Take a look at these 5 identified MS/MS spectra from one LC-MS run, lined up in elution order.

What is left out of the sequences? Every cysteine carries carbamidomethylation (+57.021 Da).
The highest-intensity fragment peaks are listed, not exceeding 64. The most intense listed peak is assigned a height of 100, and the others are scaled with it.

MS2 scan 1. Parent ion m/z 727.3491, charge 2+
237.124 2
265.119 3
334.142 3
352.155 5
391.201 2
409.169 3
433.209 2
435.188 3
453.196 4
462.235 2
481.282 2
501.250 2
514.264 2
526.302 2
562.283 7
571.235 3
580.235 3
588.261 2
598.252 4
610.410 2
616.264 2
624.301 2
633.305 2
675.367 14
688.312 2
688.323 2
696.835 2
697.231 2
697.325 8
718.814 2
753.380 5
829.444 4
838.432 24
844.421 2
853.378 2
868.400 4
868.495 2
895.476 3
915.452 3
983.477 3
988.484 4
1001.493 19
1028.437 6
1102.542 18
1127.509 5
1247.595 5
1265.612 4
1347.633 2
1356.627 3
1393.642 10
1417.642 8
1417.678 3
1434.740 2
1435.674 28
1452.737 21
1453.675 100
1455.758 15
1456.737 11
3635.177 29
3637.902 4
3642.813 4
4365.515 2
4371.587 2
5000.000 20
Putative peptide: STYTYYINAETK
Chance of being right: 99%
Backbone bonds with an ion: 6 of 11
Interpreted peaks: b3-H2O at 334.142, b3 at 352.155, int YIN at 391.201, b4-H2O at 435.188, b4 at 453.196, int YINA at 462.235, y8^2 at 501.250, y5 at 562.283, b5-H2O at 598.252, b5 at 616.264, y10-H2O^2 at 624.301, y10^2 at 633.305, y6 at 675.367, y7 at 838.432, y8-H2O at 983.477, y8 at 1001.493, y9 at 1102.542, y10-H2O at 1247.595, y10 at 1265.612, precursor at 1453.675

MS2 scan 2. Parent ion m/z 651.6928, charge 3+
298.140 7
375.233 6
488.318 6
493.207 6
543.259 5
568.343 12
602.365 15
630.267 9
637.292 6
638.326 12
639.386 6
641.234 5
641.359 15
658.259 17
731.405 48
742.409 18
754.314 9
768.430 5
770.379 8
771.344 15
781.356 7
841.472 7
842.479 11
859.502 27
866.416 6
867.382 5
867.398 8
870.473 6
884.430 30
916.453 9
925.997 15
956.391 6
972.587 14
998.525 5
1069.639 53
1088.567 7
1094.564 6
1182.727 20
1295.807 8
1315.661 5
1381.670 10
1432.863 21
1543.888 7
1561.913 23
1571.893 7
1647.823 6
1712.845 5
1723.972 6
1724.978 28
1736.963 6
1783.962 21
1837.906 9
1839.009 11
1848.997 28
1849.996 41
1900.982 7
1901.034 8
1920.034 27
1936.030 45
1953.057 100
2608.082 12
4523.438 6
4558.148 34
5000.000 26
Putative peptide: NNYEHLLPLKENLISR
Chance of being right: 99%
Backbone bonds with an ion: 13 of 15
Interpreted peaks: y3 at 375.233, y4 at 488.318, int YEHL at 543.259, y5 at 602.365, a5 at 630.267, b5-NH3 at 641.234, b5 at 658.259, y6 at 731.405, b6-NH3 at 754.314, b6 at 771.344, y7-NH3 at 842.479, y7 at 859.502, b7-H2O at 866.416, b7-NH3 at 867.398, b7 at 884.430, y8 at 972.587, y9 at 1069.639, b9 at 1094.564, y10 at 1182.727, y11 at 1295.807, y12 at 1432.863, y13-H2O at 1543.888, y13 at 1561.913, y14 at 1724.978, y15 at 1839.009, precursor at 1953.057

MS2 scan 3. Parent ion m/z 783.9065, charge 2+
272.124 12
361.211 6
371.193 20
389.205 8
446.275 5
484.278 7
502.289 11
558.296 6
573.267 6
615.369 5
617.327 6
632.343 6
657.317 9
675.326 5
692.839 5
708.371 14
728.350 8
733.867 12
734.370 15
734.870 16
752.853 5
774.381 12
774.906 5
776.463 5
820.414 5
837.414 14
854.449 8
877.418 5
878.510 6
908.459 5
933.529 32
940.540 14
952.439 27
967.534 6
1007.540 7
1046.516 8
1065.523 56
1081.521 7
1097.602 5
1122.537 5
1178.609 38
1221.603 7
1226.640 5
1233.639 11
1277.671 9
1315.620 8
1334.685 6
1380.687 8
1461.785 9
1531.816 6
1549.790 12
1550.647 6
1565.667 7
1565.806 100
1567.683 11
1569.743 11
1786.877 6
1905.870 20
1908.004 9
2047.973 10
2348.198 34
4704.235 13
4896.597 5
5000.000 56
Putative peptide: SSTIILDEFDSIAR
Chance of being right: 90%
Backbone bonds with an ion: 6 of 13
Interpreted peaks: a4 at 361.211, b4-H2O at 371.193, b4 at 389.205, y4 at 446.275, b5-H2O at 484.278, b5 at 502.289, b6 at 615.369, y6 at 708.371, precursor-H2O^2 at 774.906, y7 at 837.414, y8 at 952.439, y9 at 1065.523, y10 at 1178.609

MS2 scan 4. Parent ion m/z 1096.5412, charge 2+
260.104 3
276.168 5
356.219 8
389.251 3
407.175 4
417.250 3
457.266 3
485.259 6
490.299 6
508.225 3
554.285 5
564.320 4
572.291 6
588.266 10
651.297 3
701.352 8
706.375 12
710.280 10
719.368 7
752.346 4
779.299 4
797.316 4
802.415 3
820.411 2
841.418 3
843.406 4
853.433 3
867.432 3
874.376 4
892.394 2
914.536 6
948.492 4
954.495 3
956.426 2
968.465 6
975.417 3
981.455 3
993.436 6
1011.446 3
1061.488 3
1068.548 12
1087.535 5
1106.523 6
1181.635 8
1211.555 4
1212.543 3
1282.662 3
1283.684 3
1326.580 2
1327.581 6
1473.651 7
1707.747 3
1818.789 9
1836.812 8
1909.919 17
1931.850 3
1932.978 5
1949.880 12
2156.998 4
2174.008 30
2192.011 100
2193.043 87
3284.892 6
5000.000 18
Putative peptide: VCFTSDSLTLLNNYFQAAK
Chance of being right: 99%
Backbone bonds with an ion: 11 of 18
Interpreted peaks: b2 at 260.104, b3 at 407.175, y4 at 417.250, b4 at 508.225, y5 at 564.320, b6 at 710.280, b7-H2O at 779.299, b7 at 797.316, y7 at 841.418, b8-H2O at 892.394, b9-H2O at 993.436, b9 at 1011.446, y9 at 1068.548, precursor-H2O^2 at 1087.535, b10-H2O at 1106.523, y10 at 1181.635, y11 at 1282.662, y17 at 1932.978

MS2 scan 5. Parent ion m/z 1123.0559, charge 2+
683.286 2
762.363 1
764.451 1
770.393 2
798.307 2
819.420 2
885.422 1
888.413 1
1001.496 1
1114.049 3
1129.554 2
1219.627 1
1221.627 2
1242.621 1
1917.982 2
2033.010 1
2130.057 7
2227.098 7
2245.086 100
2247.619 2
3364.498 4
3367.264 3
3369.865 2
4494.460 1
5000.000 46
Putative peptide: DPDAFHDPLMQVDLLDYLK
Chance of being right: 90%
Backbone bonds with an ion: 6 of 18
Interpreted peaks: b6 at 683.286, y6 at 764.451, b7 at 798.307, precursor-H2O^2 at 1114.049, y16 at 1917.982, y17 at 2033.010, y18 at 2130.057, precursor at 2245.086

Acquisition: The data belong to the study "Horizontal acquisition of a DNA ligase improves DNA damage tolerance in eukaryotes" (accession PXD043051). Organism of origin: Adineta vaga. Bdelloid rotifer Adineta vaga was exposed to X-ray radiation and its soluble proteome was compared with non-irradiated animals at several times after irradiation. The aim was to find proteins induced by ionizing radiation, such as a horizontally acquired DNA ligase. The proteins were cleaved with trypsin. The instrument was timsTOF Pro.